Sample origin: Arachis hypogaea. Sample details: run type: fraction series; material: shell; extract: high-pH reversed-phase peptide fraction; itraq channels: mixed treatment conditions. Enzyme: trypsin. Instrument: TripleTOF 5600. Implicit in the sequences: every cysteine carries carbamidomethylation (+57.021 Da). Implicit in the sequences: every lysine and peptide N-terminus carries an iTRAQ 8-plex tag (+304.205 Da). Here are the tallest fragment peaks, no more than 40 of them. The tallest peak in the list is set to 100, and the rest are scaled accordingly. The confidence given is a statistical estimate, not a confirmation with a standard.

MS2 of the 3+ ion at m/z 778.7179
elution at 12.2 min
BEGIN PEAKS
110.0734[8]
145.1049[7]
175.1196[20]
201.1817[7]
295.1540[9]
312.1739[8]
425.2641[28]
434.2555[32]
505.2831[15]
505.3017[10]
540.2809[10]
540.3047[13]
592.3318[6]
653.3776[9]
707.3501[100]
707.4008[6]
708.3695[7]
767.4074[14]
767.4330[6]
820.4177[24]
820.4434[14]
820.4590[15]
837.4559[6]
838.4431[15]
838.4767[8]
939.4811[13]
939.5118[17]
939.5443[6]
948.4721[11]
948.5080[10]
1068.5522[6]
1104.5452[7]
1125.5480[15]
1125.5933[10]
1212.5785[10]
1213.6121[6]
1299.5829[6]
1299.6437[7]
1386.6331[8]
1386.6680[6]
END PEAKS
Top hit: EASDLQSSSGETANIDIHR (prob. 99%)
Theoretical neutral mass: 2333.1402 Da | Share of listed intensity explained: 68% | Bonds covered: 18 of 18 | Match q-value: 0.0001 | Residues the ladder does not order: none
Identified fragments:
110.0734 → imm. H
175.1196 → y1
295.1540 → y2-NH3
312.1739 → y2
425.2641 → y3
434.2555 → b1
505.2831 → b2
540.2809 → y4
592.3318 → b3
653.3776 → y5
707.3501 → b4
767.4074 → y6
820.4434 → b5
838.4431 → y7
939.5118 → y8
948.5080 → b6
1068.5522 → y9
1104.5452 → b8-H2O
1125.5480 → y10
1212.5785 → y11
1299.6437 → y12
1386.6680 → y13